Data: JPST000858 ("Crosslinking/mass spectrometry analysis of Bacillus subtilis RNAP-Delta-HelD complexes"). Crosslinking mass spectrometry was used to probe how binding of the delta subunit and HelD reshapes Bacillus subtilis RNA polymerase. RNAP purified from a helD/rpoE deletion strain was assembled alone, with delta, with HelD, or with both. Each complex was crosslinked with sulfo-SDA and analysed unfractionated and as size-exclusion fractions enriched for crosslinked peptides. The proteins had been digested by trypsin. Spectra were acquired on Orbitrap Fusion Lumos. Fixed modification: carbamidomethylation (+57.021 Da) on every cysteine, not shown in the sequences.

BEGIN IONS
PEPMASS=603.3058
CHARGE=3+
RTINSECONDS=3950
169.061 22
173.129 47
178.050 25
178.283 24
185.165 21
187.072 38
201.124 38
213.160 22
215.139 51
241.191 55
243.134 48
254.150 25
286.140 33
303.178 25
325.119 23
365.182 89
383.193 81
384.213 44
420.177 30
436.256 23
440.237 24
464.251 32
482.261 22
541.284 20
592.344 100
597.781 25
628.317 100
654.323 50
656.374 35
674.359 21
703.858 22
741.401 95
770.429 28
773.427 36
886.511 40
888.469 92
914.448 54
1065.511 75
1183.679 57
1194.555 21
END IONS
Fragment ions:
628.317  y6
741.401  y7
888.469  y8
383.193  b4-H2O
187.072  b2
303.178  y3
440.237  y4
169.061  b2-H2O
482.261  b5-H2O
541.284  y5
Best hit: EGLTVQEYFISTHGAR [0.90]
Modified residues: none; Calculated monoisotopic mass: 1806.8901 Da; Backbone bonds with an ion: 7 of 15; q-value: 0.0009; Order not fixed by the main ion series: E1-G2, L3-Y8, G14-R16